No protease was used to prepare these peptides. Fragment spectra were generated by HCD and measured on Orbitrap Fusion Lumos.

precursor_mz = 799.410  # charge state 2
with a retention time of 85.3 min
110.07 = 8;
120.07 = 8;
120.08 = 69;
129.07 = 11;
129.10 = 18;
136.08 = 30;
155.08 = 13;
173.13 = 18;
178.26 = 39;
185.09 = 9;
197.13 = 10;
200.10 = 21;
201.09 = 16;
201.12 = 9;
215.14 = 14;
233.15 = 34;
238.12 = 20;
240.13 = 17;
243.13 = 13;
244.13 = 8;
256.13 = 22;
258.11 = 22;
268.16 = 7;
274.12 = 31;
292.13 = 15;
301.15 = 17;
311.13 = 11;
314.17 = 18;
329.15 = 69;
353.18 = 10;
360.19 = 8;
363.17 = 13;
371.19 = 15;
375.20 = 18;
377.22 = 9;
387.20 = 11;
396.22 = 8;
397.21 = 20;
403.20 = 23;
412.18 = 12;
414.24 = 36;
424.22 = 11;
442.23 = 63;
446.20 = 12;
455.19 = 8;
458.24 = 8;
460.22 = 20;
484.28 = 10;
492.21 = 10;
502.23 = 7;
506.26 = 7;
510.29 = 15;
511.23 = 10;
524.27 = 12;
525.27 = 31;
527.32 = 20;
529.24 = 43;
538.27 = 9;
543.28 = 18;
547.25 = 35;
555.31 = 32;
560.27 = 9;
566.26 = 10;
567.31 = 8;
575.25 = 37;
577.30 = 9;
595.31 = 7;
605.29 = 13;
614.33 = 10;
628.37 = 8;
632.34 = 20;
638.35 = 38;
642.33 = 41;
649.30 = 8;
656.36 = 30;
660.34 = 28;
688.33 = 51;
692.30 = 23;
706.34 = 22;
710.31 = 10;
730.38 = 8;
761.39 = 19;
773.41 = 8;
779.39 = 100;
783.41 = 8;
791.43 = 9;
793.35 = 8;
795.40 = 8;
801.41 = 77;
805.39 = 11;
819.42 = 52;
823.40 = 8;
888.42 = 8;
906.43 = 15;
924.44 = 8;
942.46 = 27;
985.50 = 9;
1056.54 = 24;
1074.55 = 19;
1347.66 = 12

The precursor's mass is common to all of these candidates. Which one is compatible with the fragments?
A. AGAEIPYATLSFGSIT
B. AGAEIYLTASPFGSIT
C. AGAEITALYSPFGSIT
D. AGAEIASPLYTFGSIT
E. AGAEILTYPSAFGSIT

Best fit: E

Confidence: 0.99
Peak annotations: y8 (779.39), b8-H2O (801.41), b4 (329.15), imm. F (120.08), b5 (442.23), b8 (819.42), b7-H2O (638.35), a5 (414.24), internal PSAFGS (547.25), y2 (233.15), b6 (555.31), internal FGS-H2O (274.12), imm. Y (136.08), b7 (656.36), y9 (942.46), b11-H2O (1056.54), internal PSAF (403.20), internal GAE (258.11), internal PSA (256.13), b3 (200.10), a6 (527.32), internal PSA-H2O (238.12), internal PSAFG (460.22), y8-H2O (761.39), b11 (1074.55), internal SI-CO (173.13), internal AEI (314.17), a4 (301.15), internal AE (201.09), internal GAEI (371.19), internal FGS (292.13), y2-H2O (215.14), internal EI (243.13), internal SAFG (363.17), y5 (524.27), b14-H2O (1347.66), b4-H2O (311.13), b5-H2O (424.22), b2 (129.07), b10-H2O (985.50), internal PS (185.09), internal SI (201.12), y6-H2O (577.30), a8 (791.43), a7 (628.37), y9-H2O (924.44), y1 (120.07), y6 (595.31), y5-H2O (506.26)